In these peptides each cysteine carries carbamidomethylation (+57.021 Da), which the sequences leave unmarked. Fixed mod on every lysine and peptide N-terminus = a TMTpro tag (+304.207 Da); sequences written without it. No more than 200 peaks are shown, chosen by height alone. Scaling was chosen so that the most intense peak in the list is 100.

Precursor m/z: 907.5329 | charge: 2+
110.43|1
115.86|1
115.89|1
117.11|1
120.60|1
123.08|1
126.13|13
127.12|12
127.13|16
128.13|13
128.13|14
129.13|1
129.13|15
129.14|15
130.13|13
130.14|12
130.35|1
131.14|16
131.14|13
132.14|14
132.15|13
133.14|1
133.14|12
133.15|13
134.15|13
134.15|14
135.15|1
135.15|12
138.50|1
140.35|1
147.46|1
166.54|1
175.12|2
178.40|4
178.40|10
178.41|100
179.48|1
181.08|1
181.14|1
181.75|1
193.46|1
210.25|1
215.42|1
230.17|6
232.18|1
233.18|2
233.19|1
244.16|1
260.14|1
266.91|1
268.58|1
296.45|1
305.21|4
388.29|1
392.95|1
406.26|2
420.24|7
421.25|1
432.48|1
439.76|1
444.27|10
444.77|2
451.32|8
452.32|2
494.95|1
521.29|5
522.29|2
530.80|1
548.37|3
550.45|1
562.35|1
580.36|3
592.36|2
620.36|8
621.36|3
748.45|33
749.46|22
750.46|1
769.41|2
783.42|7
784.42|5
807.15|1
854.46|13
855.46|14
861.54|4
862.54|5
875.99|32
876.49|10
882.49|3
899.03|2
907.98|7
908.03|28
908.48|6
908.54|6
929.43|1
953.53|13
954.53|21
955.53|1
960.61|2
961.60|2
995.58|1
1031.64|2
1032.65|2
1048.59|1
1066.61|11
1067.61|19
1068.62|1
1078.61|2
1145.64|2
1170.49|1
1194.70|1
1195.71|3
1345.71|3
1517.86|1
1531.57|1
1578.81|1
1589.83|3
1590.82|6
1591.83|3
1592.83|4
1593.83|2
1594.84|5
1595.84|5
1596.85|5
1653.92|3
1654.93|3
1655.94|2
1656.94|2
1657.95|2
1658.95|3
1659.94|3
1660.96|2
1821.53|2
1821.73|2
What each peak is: 126.13 [tag reporter], 127.12 [tag reporter], 127.13 [tag reporter], 128.13 [tag reporter], 128.13 [tag reporter], 129.13 [tag reporter], 129.13 [tag reporter], 129.14 [tag reporter], 130.13 [tag reporter], 130.14 [tag reporter], 131.14 [tag reporter], 131.14 [tag reporter], 132.14 [tag reporter], 132.15 [tag reporter], 133.14 [tag reporter], 133.14 [tag reporter], 133.15 [tag reporter], 134.15 [tag reporter], 134.15 [tag reporter], 135.15 [tag reporter], 135.15 [tag reporter], 305.21 [whole tag], 420.24 [b1], 421.25 [b1 13C], 451.32 [y1], 452.32 [y1 13C], 521.29 [b2], 522.29 [b2 13C], 562.35 [y2-H2O], 580.36 [y2], 592.36 [a3], 620.36 [b3], 621.36 [b3 13C], 748.45 [y4], 749.46 [y4 13C], 750.46 [y4 13C2], 783.42 [b4], 784.42 [b4 13C], 854.46 [b5], 855.46 [b5 13C], 861.54 [y5], 953.53 [b6], 960.61 [y6], 1031.64 [y7], 1032.65 [y7 13C], 1048.59 [b7-H2O], 1066.61 [b7], 1194.70 [y8]
Assignment: DTVYAVIPAEK (prob. 99%)
Modifications: only the fixed ones | Chemical formula: C71[13C]14H138N14[15N]4O24 | Explained intensity: 52% | Cleavages seen: 9 of 10 | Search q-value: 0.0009 | Species: Homo sapiens | Measured neutral mass: 1813.051 Da | Order not fixed by the main ion series: P8-A9

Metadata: Source organism: Homo sapiens. Recorded for this sample: strain: HCT116; material: cell lysate; extract: soluble fraction after 48-58 °C heat gradient; multiplexed treatments: water control, O-acetyl-ADP-ribose, ADP-ribose, nicotinamide, NAD, AMP (1 mM each). The digesting enzyme was trypsin. Measured on Orbitrap Fusion Lumos (HCD).